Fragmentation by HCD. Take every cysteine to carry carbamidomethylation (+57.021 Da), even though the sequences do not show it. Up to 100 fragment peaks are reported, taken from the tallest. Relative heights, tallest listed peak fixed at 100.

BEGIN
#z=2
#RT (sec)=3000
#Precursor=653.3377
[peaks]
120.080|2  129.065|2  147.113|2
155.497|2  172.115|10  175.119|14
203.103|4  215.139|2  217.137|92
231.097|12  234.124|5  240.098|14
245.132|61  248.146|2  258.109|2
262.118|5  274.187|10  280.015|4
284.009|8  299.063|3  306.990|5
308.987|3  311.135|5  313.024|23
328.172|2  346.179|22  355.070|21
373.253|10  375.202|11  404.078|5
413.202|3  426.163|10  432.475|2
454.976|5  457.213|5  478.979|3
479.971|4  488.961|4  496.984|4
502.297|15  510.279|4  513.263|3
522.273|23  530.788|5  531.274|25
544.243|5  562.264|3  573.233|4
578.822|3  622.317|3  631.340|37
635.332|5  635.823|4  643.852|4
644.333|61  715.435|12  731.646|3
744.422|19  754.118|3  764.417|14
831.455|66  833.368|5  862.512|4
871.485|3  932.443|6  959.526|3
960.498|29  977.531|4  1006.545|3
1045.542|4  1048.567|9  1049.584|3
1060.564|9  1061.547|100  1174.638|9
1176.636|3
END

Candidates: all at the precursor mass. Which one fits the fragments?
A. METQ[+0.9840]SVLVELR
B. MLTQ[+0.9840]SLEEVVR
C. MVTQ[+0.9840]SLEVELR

B. Tally of matched b and y ions: 2 for A, 13 for B and 2 for C.

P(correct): 99%
Peak annotations: {"175.119": "y1", "203.103": "TQ[+0.9840]-CO internal", "215.139": "LT internal", "217.137": "a2", "231.097": "TQ[+0.9840] internal", "245.132": "b2", "274.187": "y2", "328.172": "b3-H2O", "346.179": "b3", "373.253": "y3", "457.213": "b4-H2O", "502.297": "y4", "522.273": "y9-H2O++", "531.274": "y9++", "544.243": "b5-H2O", "631.340": "y5", "644.333": "p-H2O++", "744.422": "y6", "831.455": "y7", "960.498": "y8", "1061.547": "y9", "1174.638": "y10"}